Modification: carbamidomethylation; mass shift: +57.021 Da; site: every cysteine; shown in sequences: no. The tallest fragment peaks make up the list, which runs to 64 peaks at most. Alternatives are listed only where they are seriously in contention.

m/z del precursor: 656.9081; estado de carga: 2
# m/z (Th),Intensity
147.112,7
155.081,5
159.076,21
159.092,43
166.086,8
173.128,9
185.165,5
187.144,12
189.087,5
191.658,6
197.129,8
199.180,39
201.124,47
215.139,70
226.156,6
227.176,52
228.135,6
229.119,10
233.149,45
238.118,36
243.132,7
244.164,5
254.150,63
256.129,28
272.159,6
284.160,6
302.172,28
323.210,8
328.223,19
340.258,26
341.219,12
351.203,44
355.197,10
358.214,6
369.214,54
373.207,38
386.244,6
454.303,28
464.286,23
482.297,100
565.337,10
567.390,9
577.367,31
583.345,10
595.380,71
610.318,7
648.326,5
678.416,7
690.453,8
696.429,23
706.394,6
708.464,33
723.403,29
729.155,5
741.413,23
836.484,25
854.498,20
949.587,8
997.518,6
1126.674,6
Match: ASITPGTILIILT
Match confidence: 99%
Mods: none; Theoretical neutral mass: 1311.8014 Da; Precursor error: +0.2 ppm; Explained intensity: 56%; Bond coverage: 6 of 12; Neutral mass: 1311.802 Da
Explained peaks: {"y2": 233.149, "b2": 159.076, "b3": 272.159, "b4": 373.207, "b8": 741.413, "b9": 854.498, "y2-H2O": 215.139, "y3-H2O": 328.223, "b3-H2O": 254.150, "b4-H2O": 355.197, "b7-H2O": 610.318, "b8-H2O": 723.403, "b9-H2O": 836.484, "a3": 244.164, "internal TPG-H2O": 238.118, "internal TPG": 256.129, "internal SIT-H2O": 284.160, "internal SIT": 302.172, "internal ILI": 340.258, "internal ITPG": 369.214, "internal PGTIL": 482.297, "internal PGTILI": 595.380}

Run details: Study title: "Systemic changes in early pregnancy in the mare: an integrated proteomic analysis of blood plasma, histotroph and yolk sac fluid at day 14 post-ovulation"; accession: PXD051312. The specimen is from Equus caballus. The study examines systemic proteome changes in early equine pregnancy by comparing blood plasma from pregnant and non-pregnant Thoroughbred mares at day 14 after ovulation. Plasma results were aligned with proteomes of uterine fluid (histotroph) and conceptus yolk sac fluid from 14-day pregnant mares. Digest: trypsin. Precursor fragmentation: HCD.